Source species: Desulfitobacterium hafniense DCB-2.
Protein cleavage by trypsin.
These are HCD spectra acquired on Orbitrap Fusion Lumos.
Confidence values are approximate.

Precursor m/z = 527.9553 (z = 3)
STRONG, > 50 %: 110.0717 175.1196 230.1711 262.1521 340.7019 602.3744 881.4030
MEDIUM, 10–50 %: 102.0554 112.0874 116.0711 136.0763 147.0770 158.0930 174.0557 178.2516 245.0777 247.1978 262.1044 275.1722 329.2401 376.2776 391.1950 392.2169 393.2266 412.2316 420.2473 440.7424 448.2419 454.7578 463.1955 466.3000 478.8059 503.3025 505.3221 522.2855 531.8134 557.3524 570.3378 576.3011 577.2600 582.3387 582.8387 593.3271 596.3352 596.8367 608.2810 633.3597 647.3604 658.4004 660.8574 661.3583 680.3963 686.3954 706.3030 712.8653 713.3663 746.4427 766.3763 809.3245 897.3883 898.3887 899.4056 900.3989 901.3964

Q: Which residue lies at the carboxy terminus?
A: Arginine, symbol R.

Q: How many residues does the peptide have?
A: It contains 11 residues.

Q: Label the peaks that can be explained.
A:
mz,ion
175.1196,y1
262.1521,y2
391.1950,y3
577.2600,y5
706.3030,y6
275.1722,b2++
503.3025,b6++
531.8134,b7++
596.3352,b8++
660.8574,b9++
158.0930,y1-NH3
633.3597,b3-NH3
746.4427,b4-NH3
102.0554,E immonium
112.0874,R-NH3 immonium
136.0763,Y immonium
230.1711,tag ion
661.3583,b9++ isotope

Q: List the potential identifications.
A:
#1 [TMT6plex]-YRTLLEGEESR	0.99

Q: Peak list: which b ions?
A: b2, b6, b7, b8 and b9.

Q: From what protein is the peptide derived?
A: Keratin, type II cytoskeletal 1 (KRT1, P04264, Homo sapiens), residues 482 to 492.

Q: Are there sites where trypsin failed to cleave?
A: 1, located after R2.